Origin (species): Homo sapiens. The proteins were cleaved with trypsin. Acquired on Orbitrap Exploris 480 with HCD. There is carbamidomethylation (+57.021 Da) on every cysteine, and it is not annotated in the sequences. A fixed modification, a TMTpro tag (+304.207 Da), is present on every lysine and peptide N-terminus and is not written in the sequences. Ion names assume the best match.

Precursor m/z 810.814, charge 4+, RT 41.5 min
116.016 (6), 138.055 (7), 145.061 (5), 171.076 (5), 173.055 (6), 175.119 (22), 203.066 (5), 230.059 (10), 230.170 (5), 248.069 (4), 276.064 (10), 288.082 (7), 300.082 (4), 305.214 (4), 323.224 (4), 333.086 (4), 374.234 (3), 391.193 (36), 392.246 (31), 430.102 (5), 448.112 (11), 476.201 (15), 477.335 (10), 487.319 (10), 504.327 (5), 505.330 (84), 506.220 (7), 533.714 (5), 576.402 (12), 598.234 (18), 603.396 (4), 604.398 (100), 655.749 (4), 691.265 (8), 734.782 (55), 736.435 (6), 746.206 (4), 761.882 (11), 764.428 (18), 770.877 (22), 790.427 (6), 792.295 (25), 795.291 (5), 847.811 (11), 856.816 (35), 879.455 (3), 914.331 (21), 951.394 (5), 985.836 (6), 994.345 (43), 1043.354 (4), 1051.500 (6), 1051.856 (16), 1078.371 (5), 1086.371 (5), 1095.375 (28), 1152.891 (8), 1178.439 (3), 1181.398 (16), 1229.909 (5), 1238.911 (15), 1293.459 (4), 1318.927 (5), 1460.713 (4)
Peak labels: 175.119 [y1 +R], 391.193 [y3 +SE], 506.220 [y4 +D], 795.291 [y6 +CE], 951.394 [y7 +R], 476.201 [y7^2+], 533.714 [y8^2+ +D], 598.234 [y9^2+ +E], 655.749 [y10^2+ +D], 691.265 [y11^2+ +A], 734.782 [y12^2+ +S], 792.295 [y13^2+ +D], 856.816 [y14^2+ +E], 914.331 [y15^2+ +D], 994.345 [y16^2+ +C], 1051.856 [y17^2+ +D], 1095.375 [y18^2+ +S], 1152.891 [y19^2+ +D], 1181.398 [y20^2+ +G], 1238.911 [y21^2+ +N(+0.98)], 1318.927 [y22^2+ +C], 392.246 [b1 +S], 505.330 [b2 +L], 604.398 [b3 +V], 764.428 [b4 +C], 879.455 [b5 +N(+0.98)], 1051.500 [b7 +GD], 1178.439 [y9-NH3], 1293.459 [y10-NH3], 847.811 [y14-H2O^2+], 985.836 [y16-NH3^2+], 1043.354 [y17-NH3^2+], 1086.371 [y18-H2O^2+], 1229.909 [y21-H2O^2+], 487.319 [b2-H2O], 477.335 [a2], 576.402 [a3], 736.435 [a4], 145.061 [internal N(+0.98)G-CO], 173.055 [internal N(+0.98)G], 203.066 [internal DS], 248.069 [internal CN(+0.98)-CO], 276.064 [internal CN(+0.98)], 288.082 [internal N(+0.98)GD], 333.086 [internal CN(+0.98)G], 448.112 [internal CN(+0.98)GD], 305.214 [cleaved tag]
Peptide call: SLVCN(+0.98)GDSDCDEDSADEDRCEDSER, very strong
PTMs: deamidation on N5
Chemical formula: C115[13C]7H191N35[15N]2O60S3
Monoisotopic mass: 3239.2370 Da
Share of listed intensity explained: 87%
Bonds covered: 22 of 24
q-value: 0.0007
Taxon: Homo sapiens
Measured neutral mass: 3239.227 Da